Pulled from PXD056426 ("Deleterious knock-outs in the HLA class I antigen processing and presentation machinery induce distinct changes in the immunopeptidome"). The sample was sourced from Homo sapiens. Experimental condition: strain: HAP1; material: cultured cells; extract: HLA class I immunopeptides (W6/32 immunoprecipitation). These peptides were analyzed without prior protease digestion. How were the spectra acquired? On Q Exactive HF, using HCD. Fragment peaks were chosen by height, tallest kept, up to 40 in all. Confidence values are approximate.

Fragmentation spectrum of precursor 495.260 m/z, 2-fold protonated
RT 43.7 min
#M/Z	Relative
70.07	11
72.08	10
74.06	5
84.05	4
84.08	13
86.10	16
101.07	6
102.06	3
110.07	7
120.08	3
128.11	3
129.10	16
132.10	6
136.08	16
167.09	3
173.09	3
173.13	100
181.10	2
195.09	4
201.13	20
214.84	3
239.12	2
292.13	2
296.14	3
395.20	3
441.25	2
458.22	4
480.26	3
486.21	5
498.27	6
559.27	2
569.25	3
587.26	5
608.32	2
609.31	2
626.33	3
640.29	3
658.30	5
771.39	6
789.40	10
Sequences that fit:
1) TVYQGHTAL	very high, 99%
Elemental formula: C44H68N12O14
Monoisotopic mass: 988.4978 Da
Bonds covered: 5 of 8
Protein's organism: Homo sapiens
Labelled peaks: 132.10 (y1+), 441.25 (y4+), 498.27 (y5+), 626.33 (y6+), 789.40 (y7+), 395.20 (y7++), 201.13 (b2+), 480.26 (y5-H2O+), 608.32 (y6-H2O+), 609.31 (y6-NH3+), 771.39 (y7-H2O+), 74.06 (a1+), 173.13 (a2+), 167.09 (internal-GH-CO), 173.09 (internal-TA), 195.09 (internal-GH), 239.12 (internal-HT), 292.13 (internal-YQ), 296.14 (internal-GHT), 486.21 (internal-YQGH), 72.08 (V immonium), 84.05 (Q-NH3 immonium), 86.10 (L/I immonium), 101.07 (Q immonium), 110.07 (H immonium), 136.08 (Y immonium)